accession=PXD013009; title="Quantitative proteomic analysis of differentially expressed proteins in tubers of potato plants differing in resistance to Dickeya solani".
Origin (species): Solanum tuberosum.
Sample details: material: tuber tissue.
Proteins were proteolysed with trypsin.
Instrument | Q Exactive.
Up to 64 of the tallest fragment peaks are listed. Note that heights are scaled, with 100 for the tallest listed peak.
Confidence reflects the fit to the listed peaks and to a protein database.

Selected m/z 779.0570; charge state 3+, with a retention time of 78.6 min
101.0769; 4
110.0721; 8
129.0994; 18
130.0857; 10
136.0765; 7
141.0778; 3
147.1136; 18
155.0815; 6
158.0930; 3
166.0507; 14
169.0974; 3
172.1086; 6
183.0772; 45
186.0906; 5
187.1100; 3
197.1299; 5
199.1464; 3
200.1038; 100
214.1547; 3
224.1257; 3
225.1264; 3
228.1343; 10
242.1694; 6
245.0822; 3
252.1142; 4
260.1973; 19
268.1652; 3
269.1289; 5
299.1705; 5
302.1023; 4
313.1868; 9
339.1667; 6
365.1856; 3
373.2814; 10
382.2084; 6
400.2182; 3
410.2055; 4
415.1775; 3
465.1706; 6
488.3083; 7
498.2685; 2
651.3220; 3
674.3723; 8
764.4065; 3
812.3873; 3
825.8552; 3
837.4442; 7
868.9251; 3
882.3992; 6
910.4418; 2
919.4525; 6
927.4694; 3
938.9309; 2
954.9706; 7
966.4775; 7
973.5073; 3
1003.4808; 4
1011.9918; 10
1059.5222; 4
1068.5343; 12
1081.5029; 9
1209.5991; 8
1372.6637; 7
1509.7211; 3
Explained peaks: y1 147.1136 | y2 260.1973 | y3 373.2814 | y4 488.3083 | y6 674.3723 | y8 966.4775 | y9 1081.5029 | y10 1209.5991 | y11 1372.6637 | y12 1509.7211 | y13^2+ 812.3873 | y14^2+ 868.9251 | y15^2+ 919.4525 | y16^2+ 954.9706 | y17^2+ 1011.9918 | y18^2+ 1068.5343 | b2 200.1038 | b3 313.1868 | b5 498.2685 | y1-NH3 130.0857 | y15-H2O^2+ 910.4418 | y17-NH3^2+ 1003.4808 | y18-H2O^2+ 1059.5222 | b2-NH3 183.0772 | b4-NH3 410.2055 | a2 172.1086 | internal LN 228.1343 | internal LNA 299.1705 | internal LNAT 400.2182 | immonium H 110.0721 | immonium Y 136.0765
Top hit: AQLNATLNHYKDEYGEDILK, 0.99
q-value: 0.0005